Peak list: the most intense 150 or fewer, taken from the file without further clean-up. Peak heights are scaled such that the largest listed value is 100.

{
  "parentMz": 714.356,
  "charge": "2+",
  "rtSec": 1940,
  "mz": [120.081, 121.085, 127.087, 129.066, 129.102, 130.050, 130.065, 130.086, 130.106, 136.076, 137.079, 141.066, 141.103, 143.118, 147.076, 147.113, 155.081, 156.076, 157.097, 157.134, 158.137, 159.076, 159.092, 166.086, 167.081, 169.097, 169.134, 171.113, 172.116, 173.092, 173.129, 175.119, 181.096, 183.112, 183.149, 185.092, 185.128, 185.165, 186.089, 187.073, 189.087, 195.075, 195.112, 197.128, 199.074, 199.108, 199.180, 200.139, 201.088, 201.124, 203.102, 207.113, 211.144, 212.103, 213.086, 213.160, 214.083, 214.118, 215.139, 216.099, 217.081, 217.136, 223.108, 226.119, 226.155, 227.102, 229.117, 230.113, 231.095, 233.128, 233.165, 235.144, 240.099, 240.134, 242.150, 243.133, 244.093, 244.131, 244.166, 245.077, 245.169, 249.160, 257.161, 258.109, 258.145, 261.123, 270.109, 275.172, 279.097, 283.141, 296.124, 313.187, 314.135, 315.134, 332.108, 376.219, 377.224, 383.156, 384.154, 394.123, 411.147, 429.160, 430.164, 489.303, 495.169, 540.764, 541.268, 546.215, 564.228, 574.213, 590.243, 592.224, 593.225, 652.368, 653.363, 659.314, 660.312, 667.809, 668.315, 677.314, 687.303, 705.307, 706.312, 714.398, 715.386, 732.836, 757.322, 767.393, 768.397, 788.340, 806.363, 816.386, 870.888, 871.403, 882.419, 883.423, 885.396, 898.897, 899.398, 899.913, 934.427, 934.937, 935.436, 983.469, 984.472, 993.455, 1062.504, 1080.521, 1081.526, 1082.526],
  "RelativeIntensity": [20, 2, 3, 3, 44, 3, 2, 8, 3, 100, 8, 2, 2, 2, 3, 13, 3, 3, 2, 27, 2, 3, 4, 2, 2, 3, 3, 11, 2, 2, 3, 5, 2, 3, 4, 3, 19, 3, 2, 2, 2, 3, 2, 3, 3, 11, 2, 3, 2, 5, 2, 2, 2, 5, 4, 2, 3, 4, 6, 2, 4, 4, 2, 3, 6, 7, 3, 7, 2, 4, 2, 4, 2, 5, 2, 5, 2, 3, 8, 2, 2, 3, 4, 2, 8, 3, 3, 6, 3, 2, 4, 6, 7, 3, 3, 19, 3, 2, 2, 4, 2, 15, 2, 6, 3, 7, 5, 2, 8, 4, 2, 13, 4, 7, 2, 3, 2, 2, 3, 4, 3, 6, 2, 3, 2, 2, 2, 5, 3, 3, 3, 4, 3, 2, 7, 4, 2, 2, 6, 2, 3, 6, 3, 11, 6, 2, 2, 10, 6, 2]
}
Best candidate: ALYPTDDYITQK
Reliability: secure
Close rivals: n/a
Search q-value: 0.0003
Protein: Rab GDP dissociation inhibitor (AA0117_g1274, A0A177DZI0)
Residues: 197-208
Observed mass: 1426.697 Da
Order not fixed by the main ion series: A1-L2
Explained peaks: 147.11 = y1 +K; 275.17 = y2 +Q; 376.22 = y3 +T; 489.30 = y4 +I; 652.37 = y5 +Y; 767.39 = y6 +D; 882.42 = y7 +D; 983.47 = y8 +T; 1080.52 = y9 +P; 540.76 = y9(2+); 185.13 = b2 +AL; 129.10 = y1-H2O; 130.09 = y1-NH3; 257.16 = y2-H2O; 258.15 = y2-NH3; 1062.50 = y9-H2O; 157.13 = a2; 296.12 = internal PTD-H2O; 314.14 = internal PTD; 332.11 = internal TDD; 394.12 = internal DDY; 429.16 = internal PTDD; 495.17 = internal TDDY; 592.22 = internal PTDDY; 705.31 = internal PTDDYI; 136.08 = imm. Y; 137.08 = imm. Y 13C; 158.14 = a2 13C; 377.22 = y3 13C; 430.16 = internal PTDD 13C; 541.27 = y9(2+) 13C; 593.23 = internal PTDDY 13C; 706.31 = internal PTDDYI 13C; 768.40 = y6 13C; 883.42 = y7 13C; 984.47 = y8 13C; 1081.53 = y9 13C; 1082.53 = y9 13C2

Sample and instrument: The proteins were cleaved with trypsin. Spectrometer: Q Exactive.